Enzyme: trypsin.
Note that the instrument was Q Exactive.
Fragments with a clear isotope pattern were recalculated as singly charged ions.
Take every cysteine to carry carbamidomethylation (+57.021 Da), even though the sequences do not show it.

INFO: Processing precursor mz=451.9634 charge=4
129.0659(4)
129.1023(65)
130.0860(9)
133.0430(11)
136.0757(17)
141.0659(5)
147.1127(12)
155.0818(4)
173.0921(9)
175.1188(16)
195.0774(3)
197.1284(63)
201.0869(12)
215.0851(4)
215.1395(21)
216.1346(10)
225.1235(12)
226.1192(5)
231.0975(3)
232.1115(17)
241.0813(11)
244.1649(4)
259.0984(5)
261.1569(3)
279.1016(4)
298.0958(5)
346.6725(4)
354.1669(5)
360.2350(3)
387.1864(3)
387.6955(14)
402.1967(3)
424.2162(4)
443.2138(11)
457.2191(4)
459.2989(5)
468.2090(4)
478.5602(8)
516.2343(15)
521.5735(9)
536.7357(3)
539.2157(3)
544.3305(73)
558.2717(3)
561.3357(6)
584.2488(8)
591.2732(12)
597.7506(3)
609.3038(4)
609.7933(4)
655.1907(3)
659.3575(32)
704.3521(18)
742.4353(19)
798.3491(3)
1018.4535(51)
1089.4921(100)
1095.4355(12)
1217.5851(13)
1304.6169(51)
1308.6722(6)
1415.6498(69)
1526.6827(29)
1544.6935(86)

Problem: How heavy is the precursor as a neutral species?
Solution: 1803.824 Da, the result of (m/z minus 1.00728) times 4.

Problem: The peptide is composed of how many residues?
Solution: Residues: 16.

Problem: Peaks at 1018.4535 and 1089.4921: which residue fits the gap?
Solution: Difference 71.0386, in line with alanine (A) (residue mass 71.0371).

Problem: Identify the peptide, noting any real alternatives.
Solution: ELEESKADEDDAAARR
How sure: 99%

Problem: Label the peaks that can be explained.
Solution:
* 1089.4921 = y10
* 1544.6935 = y14-18
* 544.3305 = y5
* 1415.6498 = y13-18
* 1304.6169 = y12
* 1018.4535 = y9
* 659.3575 = y6
* 215.1395 = a2
* 175.1188 = y1
* 516.2343 = b9^2
* 387.6955 = y7^2
* 1217.5851 = y11
* 225.1235 = b2-18
* 443.2138 = y8-18^2
* 216.1346 = SK internal
* 521.5735 = y14^3
* 478.5602 = y13^3
* 354.1669 = b3-18
* 402.1967 = SKAD internal
* 536.7357 = y10-17^2

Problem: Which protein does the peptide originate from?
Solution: Uncharacterized protein (NEMVEDRAFT_v1g233305, A7SK16), residues 4 to 19.

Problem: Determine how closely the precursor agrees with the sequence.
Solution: The calculated m/z is 451.9632, so the error is +0.6 ppm.